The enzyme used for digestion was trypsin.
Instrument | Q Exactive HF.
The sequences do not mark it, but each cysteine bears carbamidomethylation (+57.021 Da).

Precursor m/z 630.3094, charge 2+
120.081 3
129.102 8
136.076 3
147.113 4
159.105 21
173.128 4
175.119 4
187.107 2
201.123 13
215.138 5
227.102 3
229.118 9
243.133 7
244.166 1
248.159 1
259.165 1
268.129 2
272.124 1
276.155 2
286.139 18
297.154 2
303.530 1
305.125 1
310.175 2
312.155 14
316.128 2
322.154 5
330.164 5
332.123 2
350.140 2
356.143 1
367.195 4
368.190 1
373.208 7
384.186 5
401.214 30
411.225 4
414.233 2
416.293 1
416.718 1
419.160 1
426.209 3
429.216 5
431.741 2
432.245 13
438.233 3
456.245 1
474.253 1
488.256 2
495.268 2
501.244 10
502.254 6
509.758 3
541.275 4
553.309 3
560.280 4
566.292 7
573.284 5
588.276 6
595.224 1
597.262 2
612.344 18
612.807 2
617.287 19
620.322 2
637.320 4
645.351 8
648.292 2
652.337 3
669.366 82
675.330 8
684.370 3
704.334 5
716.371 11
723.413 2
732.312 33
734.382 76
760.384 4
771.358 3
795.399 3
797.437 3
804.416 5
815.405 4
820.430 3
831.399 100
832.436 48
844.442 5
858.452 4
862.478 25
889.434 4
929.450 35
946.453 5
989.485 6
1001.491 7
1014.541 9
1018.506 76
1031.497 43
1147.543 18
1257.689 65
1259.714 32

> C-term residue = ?
Arginine (R).

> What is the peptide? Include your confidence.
{"DITVVDTDPER": "98%"}

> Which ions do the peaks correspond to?
175.119: y1+, 201.123: a2+, 229.118: b2+, 312.155: b3-H2O+, 330.164: b3+, 384.186: y3-NH3+, 401.214: y3+, 411.225: b4-H2O+, 617.287: y5+, 732.312: y6+, 1031.497: y9+